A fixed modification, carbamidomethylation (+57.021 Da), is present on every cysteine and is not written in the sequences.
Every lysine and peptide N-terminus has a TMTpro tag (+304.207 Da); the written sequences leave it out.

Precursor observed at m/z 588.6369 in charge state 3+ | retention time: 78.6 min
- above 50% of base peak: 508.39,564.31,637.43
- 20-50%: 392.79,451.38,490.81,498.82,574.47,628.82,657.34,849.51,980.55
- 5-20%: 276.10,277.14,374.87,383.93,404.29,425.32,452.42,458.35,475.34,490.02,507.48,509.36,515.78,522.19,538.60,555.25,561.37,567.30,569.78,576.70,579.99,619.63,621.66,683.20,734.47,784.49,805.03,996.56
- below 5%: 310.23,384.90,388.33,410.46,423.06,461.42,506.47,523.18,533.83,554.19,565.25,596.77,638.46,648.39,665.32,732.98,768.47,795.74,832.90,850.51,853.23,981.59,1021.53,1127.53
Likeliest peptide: VAVCDMM(ox)EGK
Confidence in the match: 0.70
Runners-up: VAVCDM(ox)MEGK - 0.30
From protein: Ubiquitin-conjugating enzyme E2 Z (UBE2Z, Q9H832) | Location: 251-260 | Neutral mass: 1762.889 Da
Assigned peaks (first sequence):
392.79 → y(4)++
404.29 → b(1)
425.32 → b(5)++
451.38 → y(1)
452.42 → y(1) 13C
458.35 → y(5)++
475.34 → b(2)
490.81 → b(6)++
508.39 → y(2)
509.36 → y(2) 13C
515.78 → y(6)++
555.25 → b(7)-H2O++
564.31 → b(7)++
574.47 → b(3)
628.82 → b(8)++
637.43 → y(3)
638.46 → y(3) 13C
657.34 → b(9)++
734.47 → b(4)
784.49 → y(4)
849.51 → b(5)
850.51 → b(5) 13C
980.55 → b(6)
981.59 → b(6) 13C
1127.53 → b(7)

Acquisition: Material from Homo sapiens was analysed. The sample: strain: HEK293T; material: cell lysate, soluble fraction after heating; treatment: thermal gradient 42-62 °C (PISA); fraction: 3. Protease: trypsin. Fragmentation was carried out by CID, with Orbitrap Eclipse as the instrument. The fragment scans are low resolution (about ±0.5 m/z).